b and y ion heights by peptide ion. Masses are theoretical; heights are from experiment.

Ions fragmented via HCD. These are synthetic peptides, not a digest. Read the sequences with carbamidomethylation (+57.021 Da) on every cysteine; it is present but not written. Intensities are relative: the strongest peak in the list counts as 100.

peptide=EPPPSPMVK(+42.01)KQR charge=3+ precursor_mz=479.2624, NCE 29
	175.119:2 <y1>
	227.103:2 <b2>
	303.178:2 <y2>
	350.727:1 <y5++>
	416.247:1 <y6++>
	431.272:3 <y3>
	464.773:32 <y7++>
	508.289:14 <y8++>
	556.816:45 <y9++>
	601.378:5 <y4>
	605.342:100 <y10++>
	700.446:4 <y5>
	831.487:2 <y6>
	928.540:8 <y7>
	1015.572:3 <y8>
	1112.625:2 <y9>

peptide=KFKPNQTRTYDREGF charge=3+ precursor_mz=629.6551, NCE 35
	166.086:3 <y1>
	276.171:12 <b2>
	404.266:3 <b3>
	508.251:9 <y4>
	572.773:1 <y9++>
	623.278:2 <y5>
	690.357:2 <b11++>
	693.823:4 <y11++>
	742.350:100 <y12++>
	786.342:1 <y6>
	806.397:44 <y13++>
	879.932:49 <y14++>
	887.389:2 <y7>

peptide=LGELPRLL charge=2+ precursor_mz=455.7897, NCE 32
	132.102:5 <y1>
	171.113:26 <b2>
	245.186:11 <y2>
	249.674:6 <y4++>
	300.155:30 <b3>
	306.216:1 <y5++>
	401.287:3 <y3>
	498.340:84 <y4>
	611.424:35 <y5>
	666.393:3 <b6>
	740.466:29 <y6>
	779.477:5 <b7>
	797.488:100 <y7>